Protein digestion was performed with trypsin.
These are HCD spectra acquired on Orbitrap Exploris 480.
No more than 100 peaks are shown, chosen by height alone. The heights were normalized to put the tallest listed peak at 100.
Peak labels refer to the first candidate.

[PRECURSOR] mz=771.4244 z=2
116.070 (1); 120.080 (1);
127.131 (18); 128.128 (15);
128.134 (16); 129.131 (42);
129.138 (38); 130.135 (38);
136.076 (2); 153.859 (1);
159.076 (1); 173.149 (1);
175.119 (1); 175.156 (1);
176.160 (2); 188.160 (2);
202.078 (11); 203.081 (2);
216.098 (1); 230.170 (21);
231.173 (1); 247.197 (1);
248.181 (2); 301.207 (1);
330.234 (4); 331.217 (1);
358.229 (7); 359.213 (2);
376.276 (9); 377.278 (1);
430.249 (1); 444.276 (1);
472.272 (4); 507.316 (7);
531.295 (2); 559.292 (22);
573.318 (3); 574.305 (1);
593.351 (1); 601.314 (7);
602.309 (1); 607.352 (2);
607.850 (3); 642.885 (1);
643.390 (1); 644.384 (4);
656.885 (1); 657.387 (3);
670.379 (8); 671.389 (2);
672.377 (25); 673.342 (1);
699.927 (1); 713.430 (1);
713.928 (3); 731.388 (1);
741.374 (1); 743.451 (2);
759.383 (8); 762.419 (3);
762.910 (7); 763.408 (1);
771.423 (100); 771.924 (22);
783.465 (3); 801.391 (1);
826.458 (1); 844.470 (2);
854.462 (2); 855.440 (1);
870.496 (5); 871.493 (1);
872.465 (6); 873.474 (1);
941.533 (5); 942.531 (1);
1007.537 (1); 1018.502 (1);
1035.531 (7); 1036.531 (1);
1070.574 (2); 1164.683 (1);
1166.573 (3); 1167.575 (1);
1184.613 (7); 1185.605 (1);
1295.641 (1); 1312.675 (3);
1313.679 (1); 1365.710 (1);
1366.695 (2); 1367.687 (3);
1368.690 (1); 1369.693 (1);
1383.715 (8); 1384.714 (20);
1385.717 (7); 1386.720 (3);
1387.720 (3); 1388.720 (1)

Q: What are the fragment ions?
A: reporter at 127.131 | reporter at 128.128 | reporter at 128.134 | reporter at 129.131 | reporter at 129.138 | reporter at 130.135 | Y immonium at 136.076 | whole tag at 230.170 | whole tag isotope at 231.173 | a1 at 330.234 | b1 at 358.229 | y1 at 376.276 | y1 isotope at 377.278 | a2 at 444.276 | b2 at 472.272 | y2 at 507.316 | a3 at 573.318 | b3 at 601.314 | y3 at 670.379 | y3 isotope at 671.389 | a5 at 731.388 | b5-H2O at 741.374 | b5 at 759.383 | p-H2O++ at 762.419 | p-NH3++ at 762.910 | p-NH3++ isotope at 763.408 | p++ at 771.423 | p++ isotope at 771.924 | y4 at 783.465 | a6 at 844.470 | b6-H2O at 854.462 | b6-NH3 at 855.440 | y5 at 870.496 | y5 isotope at 871.493 | b6 at 872.465 | b6 isotope at 873.474 | y6 at 941.533 | y6 isotope at 942.531 | a7 at 1007.537 | b7-NH3 at 1018.502 | b7 at 1035.531 | b7 isotope at 1036.531 | y7 at 1070.574 | b8 at 1166.573 | b8 isotope at 1167.575 | y8 at 1184.613

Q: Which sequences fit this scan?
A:
1. (tmt)-QNEASLYMK(tmt), probability 0.99